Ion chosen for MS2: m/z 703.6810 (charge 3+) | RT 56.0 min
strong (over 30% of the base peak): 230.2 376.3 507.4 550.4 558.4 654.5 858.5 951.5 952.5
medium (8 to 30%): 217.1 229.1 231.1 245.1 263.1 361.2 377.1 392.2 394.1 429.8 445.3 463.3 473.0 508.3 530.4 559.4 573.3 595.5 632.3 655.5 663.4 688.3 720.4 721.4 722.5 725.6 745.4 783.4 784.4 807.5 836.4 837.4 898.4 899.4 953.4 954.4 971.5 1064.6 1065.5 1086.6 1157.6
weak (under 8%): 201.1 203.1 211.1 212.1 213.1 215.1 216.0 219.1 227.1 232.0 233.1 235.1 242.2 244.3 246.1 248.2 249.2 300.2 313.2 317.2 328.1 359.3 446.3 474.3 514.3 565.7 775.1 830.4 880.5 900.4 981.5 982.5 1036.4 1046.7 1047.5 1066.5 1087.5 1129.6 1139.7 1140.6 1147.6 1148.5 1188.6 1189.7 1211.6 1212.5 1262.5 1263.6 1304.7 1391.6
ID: (+229.16)-SQLYDDLM(+15.99)DEFMK(+229.16), very strong, 99%
Mass error: -0.0 ppm; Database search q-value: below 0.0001; Source protein: NAD-dependent malic enzyme, mitochondrial (Me2, Q99KE1); Organism: Mus musculus; Observed mass: 2108.021 Da; Order not shown by the fragments: none
Matched peaks: b6+ (951.5) | y1+ (376.3) | y2+ (507.4) | y3+ (654.5) | b6+ M+1 (952.5) | b3+ (558.4) | b12-H2O++ (858.5) | b7+ (1064.6) | b2+ (445.3) | y5+ (898.4) | b4+ (721.4) | y2+ M+1 (508.3) | y3+ M+1 (655.5) | b5+ (836.4) | b7+ M+1 (1065.5) | y1+ M+1 (377.1) | y4+ (783.4) | y5+ M+1 (899.4) | y4++ (392.2) | b3+ M+1 (559.4) | b4+ M+1 (722.5) | a3+ (530.4) | b4++ (361.2) | y6-H2O++ (514.3) | b1+ (317.2) | b2+ M+1 (446.3) | y1-NH3+ (359.3) | y5-H2O+ (880.5) | b8+ (1211.6) | b8+ M+1 (1212.5)

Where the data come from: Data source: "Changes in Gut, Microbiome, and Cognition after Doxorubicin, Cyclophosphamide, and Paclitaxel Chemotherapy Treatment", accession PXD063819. Sample source (organism): Mus musculus. Peptides were produced with trypsin as the protease. Mass spectrometer: Orbitrap Eclipse. Fragment masses are of low resolution, good to about 0.5 m/z.